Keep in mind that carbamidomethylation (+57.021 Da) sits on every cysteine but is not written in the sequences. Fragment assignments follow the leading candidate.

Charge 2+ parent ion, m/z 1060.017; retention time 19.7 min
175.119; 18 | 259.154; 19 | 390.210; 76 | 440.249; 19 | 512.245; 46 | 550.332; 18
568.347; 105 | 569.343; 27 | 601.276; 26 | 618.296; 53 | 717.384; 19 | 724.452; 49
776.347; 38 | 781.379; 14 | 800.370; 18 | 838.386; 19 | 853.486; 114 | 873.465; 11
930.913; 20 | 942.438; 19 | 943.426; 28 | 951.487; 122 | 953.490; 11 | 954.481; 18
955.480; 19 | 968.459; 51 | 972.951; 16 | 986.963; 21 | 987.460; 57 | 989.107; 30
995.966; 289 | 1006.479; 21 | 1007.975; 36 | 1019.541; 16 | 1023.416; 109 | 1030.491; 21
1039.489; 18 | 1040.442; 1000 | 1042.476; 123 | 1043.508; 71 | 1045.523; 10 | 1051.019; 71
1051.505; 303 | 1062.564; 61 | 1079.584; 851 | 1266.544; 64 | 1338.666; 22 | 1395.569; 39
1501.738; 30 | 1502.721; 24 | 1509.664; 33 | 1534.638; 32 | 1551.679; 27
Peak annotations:
| m/z | ion |
|---|---|
| 568.347 | y5+ |
| 724.452 | y6+ |
| 853.486 | y7+ |
| 1079.584 | y9+ |
| 1338.666 | y12+ |
| 1501.738 | y13+ |
| 618.296 | b5+ |
| 838.386 | b7+ |
| 1040.442 | b9+ |
| 1266.544 | b11+ |
| 1395.569 | b12+ |
| 1551.679 | b13+ |
| 776.347 | b13++ |
| 986.963 | b17++ |
| 1062.564 | y9-NH3+ |
| 972.951 | y17-H2O++ |
| 601.276 | b5-NH3+ |
| 1023.416 | b9-NH3+ |
| 1534.638 | b13-NH3+ |
| 1051.019 | precursor-H2O++ |
| 1051.505 | precursor-NH3++ |
| 512.245 | internal PEER |
Suggested sequence: RFQGEYGSDPEERPPNLK (90%)
Molecular formula: C92H139N27O31; Monoisotopic mass: 2118.0130 Da; Share of listed intensity explained: 71%; Cleavages seen: 8 of 17; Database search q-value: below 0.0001; Protein: U3 small nucleolar RNA-associated protein 25 homolog (UTP25, Q68CQ4); Residues: 391-408; Order taken from the database: R1-E5, S8-D9, P10-E11, P14-L17

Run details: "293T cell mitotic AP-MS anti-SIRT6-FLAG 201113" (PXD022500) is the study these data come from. Species sampled: Homo sapiens. Protease: trypsin. The spectra come from Q Exactive HF, and fragmentation was by HCD.